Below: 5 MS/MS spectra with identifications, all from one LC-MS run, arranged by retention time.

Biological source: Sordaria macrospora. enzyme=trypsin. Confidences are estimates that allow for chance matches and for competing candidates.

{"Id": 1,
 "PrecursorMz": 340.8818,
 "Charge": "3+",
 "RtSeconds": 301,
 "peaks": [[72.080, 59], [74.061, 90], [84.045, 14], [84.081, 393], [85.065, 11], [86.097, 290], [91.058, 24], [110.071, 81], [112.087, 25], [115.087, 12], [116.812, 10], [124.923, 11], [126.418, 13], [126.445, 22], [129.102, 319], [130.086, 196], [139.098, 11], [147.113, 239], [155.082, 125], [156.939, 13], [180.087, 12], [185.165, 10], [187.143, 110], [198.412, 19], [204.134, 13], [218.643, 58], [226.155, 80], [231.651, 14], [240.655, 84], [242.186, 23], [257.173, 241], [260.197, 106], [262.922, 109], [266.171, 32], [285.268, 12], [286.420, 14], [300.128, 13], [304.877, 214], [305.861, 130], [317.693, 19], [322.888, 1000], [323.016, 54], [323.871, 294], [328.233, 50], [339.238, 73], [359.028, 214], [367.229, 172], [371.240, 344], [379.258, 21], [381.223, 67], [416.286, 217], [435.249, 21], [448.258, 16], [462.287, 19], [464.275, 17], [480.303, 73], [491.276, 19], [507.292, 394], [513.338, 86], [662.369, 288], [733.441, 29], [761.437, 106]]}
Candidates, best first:
- TLRHPGVIK (0.99)
Modifications: none | Precursor error: -0.4 ppm | Matched intensity: 48% | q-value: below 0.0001 | Source protein: Protein kinase domain-containing protein (SMACR_07848, A0A8S8ZTK9) | Measured neutral mass: 1019.624 Da
Ion assignments: 147.113: y1 | 74.061: y1 2+ | 260.197: y2 | 416.286: y4 | 513.338: y5 | 257.173: y5 2+ | 371.240: b3 | 662.369: b6 | 761.437: b7 | 381.223: b7 2+ | 129.102: y1-H2O | 130.086: y1-NH3 | 242.186: y2-H2O | 491.276: b4-NH3 | 187.143: a2 | 72.080: imm V | 84.081: imm K-NH3 | 86.097: imm L/I | 110.071: imm H | 112.087: imm R-NH3

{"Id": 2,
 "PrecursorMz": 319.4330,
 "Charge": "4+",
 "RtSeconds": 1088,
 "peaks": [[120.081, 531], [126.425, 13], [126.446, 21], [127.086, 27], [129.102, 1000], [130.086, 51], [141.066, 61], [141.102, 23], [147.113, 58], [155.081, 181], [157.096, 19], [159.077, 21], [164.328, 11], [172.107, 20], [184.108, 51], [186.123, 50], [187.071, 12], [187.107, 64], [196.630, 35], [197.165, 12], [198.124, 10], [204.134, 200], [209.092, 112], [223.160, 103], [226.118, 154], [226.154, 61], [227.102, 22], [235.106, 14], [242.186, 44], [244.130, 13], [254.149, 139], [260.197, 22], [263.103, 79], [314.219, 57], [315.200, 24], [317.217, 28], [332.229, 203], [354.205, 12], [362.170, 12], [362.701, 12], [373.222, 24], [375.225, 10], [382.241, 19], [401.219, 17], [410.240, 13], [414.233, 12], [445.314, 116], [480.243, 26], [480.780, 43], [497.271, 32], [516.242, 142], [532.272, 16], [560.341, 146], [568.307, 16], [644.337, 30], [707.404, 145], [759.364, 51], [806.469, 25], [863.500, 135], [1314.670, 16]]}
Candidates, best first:
- ADKPGVFDLKGK (0.99)
Modifications: none | Precursor error: -0.1 ppm | Matched intensity: 85% | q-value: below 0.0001 | Source protein: ACB domain-containing protein (SMACR_01001, A0A8S8ZKQ8) | Measured neutral mass: 1273.703 Da
Ion assignments: 147.113: y1 | 204.134: y2 | 332.229: y3 | 445.314: y4 | 223.160: y4 2+ | 560.341: y5 | 707.404: y6 | 354.205: y6 2+ | 806.469: y7 | 863.500: y8 | 480.780: y9 2+ | 187.071: b2 | 568.307: b6 | 129.102: y1-H2O | 130.086: y1-NH3 | 186.123: y2-H2O | 187.107: y2-NH3 | 314.219: y3-H2O | 315.200: y3-NH3 | 226.118: b5-H2O 2+ | 159.077: a2 | 127.086: int(PG-CO) | 155.081: int(PG) | 157.096: int(GV) | 226.154: int(KP) | 235.106: int(FD-CO) | 242.186: int(LK) | 244.130: int(DK) | 254.149: int(PGV) | 263.103: int(FD) | 362.170: int(VFD) | 401.219: int(PGVF) | 414.233: int(DLKG) | 516.242: int(PGVFD) | 120.081: imm F

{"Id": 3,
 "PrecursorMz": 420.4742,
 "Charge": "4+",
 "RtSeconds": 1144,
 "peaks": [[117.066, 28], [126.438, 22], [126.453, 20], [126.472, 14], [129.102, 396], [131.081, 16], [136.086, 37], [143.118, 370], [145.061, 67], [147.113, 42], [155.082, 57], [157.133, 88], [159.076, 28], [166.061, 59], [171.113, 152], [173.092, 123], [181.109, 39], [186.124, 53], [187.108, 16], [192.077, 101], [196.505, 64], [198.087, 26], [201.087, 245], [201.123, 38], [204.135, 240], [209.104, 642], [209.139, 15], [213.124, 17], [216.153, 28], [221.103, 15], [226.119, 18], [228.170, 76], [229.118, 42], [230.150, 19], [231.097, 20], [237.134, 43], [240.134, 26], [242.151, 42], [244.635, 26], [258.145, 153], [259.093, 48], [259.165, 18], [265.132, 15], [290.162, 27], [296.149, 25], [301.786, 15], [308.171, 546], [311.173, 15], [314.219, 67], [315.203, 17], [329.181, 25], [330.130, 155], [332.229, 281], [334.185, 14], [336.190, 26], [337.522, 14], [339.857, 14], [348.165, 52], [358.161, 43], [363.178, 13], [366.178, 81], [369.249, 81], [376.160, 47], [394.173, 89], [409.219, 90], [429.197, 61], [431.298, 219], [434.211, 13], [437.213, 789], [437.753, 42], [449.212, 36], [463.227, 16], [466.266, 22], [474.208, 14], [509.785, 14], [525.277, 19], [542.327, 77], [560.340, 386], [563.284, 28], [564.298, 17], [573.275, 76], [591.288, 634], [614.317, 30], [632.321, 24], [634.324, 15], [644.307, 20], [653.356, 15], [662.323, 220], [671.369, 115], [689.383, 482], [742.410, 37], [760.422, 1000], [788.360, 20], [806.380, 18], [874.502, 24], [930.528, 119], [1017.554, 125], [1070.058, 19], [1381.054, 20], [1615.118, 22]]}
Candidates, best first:
- AHVEPGASGLAEEVKGK (0.99)
Modifications: none | Precursor error: -0.5 ppm | Matched intensity: 87% | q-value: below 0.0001 | Source protein: Uncharacterized protein (SMACR_06292, A0A8S8ZWH9) | Measured neutral mass: 1677.868 Da
Ion assignments: 147.113: y1 | 204.135: y2 | 332.229: y3 | 431.298: y4 | 216.153: y4 2+ | 560.340: y5 | 689.383: y6 | 760.422: y7 | 930.528: y9 | 1017.554: y10 | 339.857: y10 3+ | 209.104: b2 | 308.171: b3 | 437.213: b4 | 591.288: b6 | 296.149: b6 2+ | 662.323: b7 | 806.380: b9 | 129.102: y1-H2O | 186.124: y2-H2O | 187.108: y2-NH3 | 314.219: y3-H2O | 315.203: y3-NH3 | 542.327: y5-H2O | 671.369: y6-H2O | 336.190: y6-H2O 2+ | 742.410: y7-H2O | 290.162: b3-H2O | 573.275: b6-H2O | 366.178: b8-H2O 2+ | 181.109: a2 | 409.219: a4 | 117.066: int(SG-CO) | 131.081: int(AS-CO) | 143.118: int(GL-CO) | 145.061: int(SG) | 155.082: int(PG) | 159.076: int(AS) | 171.113: int(GL) | 173.092: int(AE-CO) | 201.087: int(AE) | 201.123: int(VE-CO) | 209.139: int(HV-CO) | 226.119: int(PGA) | 228.170: int(VK) | 229.118: int(VE) | 231.097: int(EE-CO) | 237.134: int(HV) | 240.134: int(SGL-H2O) | 242.151: int(GLA) | 258.145: int(SGL) | 259.093: int(EE) | 329.181: int(ASGL) | 330.130: int(AEE) | 358.161: int(EEV) | 429.197: int(AEEV) | 463.227: int(HVEP)

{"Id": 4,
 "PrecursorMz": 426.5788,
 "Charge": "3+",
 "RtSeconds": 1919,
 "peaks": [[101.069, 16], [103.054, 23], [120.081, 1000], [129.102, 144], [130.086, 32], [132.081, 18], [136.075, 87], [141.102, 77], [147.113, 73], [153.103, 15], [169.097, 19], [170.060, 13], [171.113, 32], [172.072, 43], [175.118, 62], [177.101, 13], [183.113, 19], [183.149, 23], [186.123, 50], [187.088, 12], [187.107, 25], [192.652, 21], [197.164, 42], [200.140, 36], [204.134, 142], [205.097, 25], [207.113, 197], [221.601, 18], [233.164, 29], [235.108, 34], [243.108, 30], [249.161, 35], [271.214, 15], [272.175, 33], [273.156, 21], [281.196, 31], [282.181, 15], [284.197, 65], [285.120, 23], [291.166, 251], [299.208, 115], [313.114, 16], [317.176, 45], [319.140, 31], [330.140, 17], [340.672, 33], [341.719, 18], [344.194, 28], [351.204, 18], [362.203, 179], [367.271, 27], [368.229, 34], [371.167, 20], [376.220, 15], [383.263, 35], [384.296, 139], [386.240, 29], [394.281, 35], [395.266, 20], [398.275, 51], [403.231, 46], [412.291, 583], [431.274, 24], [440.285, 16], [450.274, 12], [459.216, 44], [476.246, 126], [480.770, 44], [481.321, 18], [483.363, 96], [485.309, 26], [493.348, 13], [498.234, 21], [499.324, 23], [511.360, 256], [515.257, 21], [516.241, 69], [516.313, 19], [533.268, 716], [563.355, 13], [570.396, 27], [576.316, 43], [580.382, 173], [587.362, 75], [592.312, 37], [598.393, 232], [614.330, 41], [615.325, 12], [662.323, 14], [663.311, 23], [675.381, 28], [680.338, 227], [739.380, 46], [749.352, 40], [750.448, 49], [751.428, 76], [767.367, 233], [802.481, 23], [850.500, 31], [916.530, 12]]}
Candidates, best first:
- KGLIVSFGNASGK (0.99)
Modifications: none | Precursor error: +0.5 ppm | Matched intensity: 80% | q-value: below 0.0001 | Source protein: Probable quinone oxidoreductase (SMACR_01165, A0A8S8ZBI7) | Measured neutral mass: 1276.715 Da
Ion assignments: 147.113: y1 | 204.134: y2 | 291.166: y3 | 362.203: y4 | 476.246: y5 | 533.268: y6 | 680.338: y7 | 340.672: y7 2+ | 767.367: y8 | 186.123: b2 | 299.208: b3 | 412.291: b4 | 511.360: b5 | 598.393: b6 | 802.481: b8 | 916.530: b9 | 129.102: y1-H2O | 130.086: y1-NH3 | 187.107: y2-NH3 | 273.156: y3-H2O | 344.194: y4-H2O | 459.216: y5-NH3 | 515.257: y6-H2O | 516.241: y6-NH3 | 662.323: y7-H2O | 663.311: y7-NH3 | 749.352: y8-H2O | 169.097: b2-NH3 | 281.196: b3-H2O | 282.181: b3-NH3 | 141.102: b3-H2O 2+ | 394.281: b4-H2O | 395.266: b4-NH3 | 493.348: b5-H2O | 580.382: b6-H2O | 271.214: a3 | 384.296: a4 | 483.363: a5 | 570.396: a6 | 171.113: int(GL) | 172.072: int(GN) | 177.101: int(FG-CO) | 205.097: int(FG) | 207.113: int(SF-CO) | 235.108: int(SF) | 243.108: int(GNA) | 284.197: int(GLI) | 319.140: int(FGN) | 330.140: int(GNAS) | 383.263: int(GLIV) | 120.081: imm F

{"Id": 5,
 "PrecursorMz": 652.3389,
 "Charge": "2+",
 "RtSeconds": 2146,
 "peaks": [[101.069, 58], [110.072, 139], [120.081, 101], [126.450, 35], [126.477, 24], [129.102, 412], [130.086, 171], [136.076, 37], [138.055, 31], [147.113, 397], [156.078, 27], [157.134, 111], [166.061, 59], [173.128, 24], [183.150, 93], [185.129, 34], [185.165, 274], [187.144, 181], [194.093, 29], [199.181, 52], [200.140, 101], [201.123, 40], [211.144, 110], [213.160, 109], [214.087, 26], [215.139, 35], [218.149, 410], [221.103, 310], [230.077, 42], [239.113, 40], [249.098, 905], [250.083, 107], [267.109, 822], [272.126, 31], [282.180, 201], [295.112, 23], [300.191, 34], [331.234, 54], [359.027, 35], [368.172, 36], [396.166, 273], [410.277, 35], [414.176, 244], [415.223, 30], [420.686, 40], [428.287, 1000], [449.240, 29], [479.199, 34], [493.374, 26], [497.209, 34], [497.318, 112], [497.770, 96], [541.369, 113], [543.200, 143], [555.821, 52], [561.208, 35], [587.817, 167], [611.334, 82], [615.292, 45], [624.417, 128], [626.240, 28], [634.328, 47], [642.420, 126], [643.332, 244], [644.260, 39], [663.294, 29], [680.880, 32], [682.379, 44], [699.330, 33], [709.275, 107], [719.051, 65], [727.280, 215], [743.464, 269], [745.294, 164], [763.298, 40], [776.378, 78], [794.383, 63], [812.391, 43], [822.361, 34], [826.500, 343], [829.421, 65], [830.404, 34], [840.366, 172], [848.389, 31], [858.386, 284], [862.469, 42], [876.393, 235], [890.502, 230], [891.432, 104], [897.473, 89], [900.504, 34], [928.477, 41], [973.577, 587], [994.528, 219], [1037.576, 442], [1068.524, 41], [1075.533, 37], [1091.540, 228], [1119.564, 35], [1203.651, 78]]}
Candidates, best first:
- EHFM[Oxidation]TTLPLAK (0.99)
Modifications: oxidation on M4 | Precursor error: -0.7 ppm | Matched intensity: 71% | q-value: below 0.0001 | Source protein: LYC1 C-terminal domain-containing protein (SMACR_03064, A0A8S8ZV68) | Measured neutral mass: 1302.663 Da
Ion assignments: 147.113: y1 | 218.149: y2 | 331.234: y3 | 428.287: y4 | 541.369: y5 | 642.420: y6 | 743.464: y7 | 890.502: y8 | 1037.576: y9 | 587.817: y10 2+ | 267.109: b2 | 414.176: b3 | 561.208: b4 | 763.298: b6 | 876.393: b7 | 129.102: y1-H2O | 130.086: y1-NH3 | 200.140: y2-H2O | 201.123: y2-NH3 | 410.277: y4-H2O | 624.417: y6-H2O | 826.500: y8-CH4SO | 973.577: y9-CH4SO | 555.821: y10-CH4SO 2+ | 249.098: b2-H2O | 396.166: b3-H2O | 543.200: b4-H2O | 745.294: b6-H2O | 812.391: b7-CH4SO | 858.386: b7-H2O | 1068.524: b9-H2O | 239.113: a2 | 643.332: parent-H2O 2+ | 157.134: int(LA-CO) | 183.150: int(LP-CO) | 185.129: int(LA) | 187.144: int(TL-CO) | 211.144: int(LP) | 215.139: int(TL) | 282.180: int(PLA) | 295.112: int(FM[Oxidation]) | 497.209: int(FM[Oxidation]TT) | 110.072: imm H | 120.081: imm F